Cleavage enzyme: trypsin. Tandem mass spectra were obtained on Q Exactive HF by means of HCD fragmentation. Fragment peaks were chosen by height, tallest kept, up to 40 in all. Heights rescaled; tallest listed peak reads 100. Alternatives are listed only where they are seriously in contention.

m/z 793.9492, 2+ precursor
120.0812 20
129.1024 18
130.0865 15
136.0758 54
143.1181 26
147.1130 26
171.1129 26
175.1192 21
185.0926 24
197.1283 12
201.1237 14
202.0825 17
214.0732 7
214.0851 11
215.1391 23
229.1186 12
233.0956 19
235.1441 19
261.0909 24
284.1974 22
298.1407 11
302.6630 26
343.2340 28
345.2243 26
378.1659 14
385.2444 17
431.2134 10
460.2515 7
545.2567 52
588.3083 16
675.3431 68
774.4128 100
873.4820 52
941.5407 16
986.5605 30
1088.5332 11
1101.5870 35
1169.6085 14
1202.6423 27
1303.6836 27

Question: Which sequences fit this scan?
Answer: GLITTDLVVSQDAVR - 90%

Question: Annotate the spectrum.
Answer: a2+ = 143.1181, b2+ = 171.1129, y1+ = 175.1192, internal IT-H2O = 197.1283, internal DL-CO = 201.1237, internal IT = 215.1391, internal DL = 229.1186, b3+ = 284.1974, y3+ = 345.2243, b4+ = 385.2444, internal ITTD = 431.2134, y4+ = 460.2515, y5+ = 588.3083, y6+ = 675.3431, y7+ = 774.4128, y8+ = 873.4820, y9+ = 986.5605, y10+ = 1101.5870, y11+ = 1202.6423, y12+ = 1303.6836

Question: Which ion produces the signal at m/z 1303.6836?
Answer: m/z 1303.6836 is due to y12+, that is, the last 12 residues (TTDLVVSQDAVR), charge 1+.

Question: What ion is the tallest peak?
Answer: m/z 774.4128 corresponds to y7+, i.e. the last 7 residues (VSQDAVR), charge 1+.

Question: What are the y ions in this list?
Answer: y1, y3, y4, y5, y6, y7, y8, y9, y10, y11 and y12.

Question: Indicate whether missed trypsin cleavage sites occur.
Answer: No site was missed.